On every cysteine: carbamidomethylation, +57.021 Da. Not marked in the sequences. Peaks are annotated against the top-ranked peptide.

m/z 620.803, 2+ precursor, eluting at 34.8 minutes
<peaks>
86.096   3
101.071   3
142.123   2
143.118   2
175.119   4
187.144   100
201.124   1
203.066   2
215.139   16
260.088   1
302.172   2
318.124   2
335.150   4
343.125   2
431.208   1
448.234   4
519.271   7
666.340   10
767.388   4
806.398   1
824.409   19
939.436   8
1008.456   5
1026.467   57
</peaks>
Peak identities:
y1: 175.119
y2: 335.150
y3: 448.234
y4: 519.271
y5: 666.340
y6: 767.388
y7: 824.409
y8: 939.436
y9: 1026.467
b2: 215.139
b3: 302.172
y2-17: 318.124
y3-17: 431.208
y7-18: 806.398
y9-18: 1008.456
a2: 187.144
int. IS: 201.124
int. SD: 203.066
int. SDG: 260.088
Imm-L/I: 86.096
Proposed peptide: TISDGTFALCR
Confidence: firm
Elemental formula: C52H85N15O18S
Calculated monoisotopic mass: 1239.5918 Da
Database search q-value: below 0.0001
Protein: Interpain A (pin0048, A9J7N5)
Protein positions: 517-527
Order not fixed by the main ion series: T1-I2

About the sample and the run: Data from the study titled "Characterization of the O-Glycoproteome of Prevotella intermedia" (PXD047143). Derived from Prevotella intermedia ATCC 25611 = DSM 20706. Conditions of this sample: strain: ATCC 25611. Enzymatic digestion was performed using trypsin. The instrument used was Orbitrap Fusion Lumos.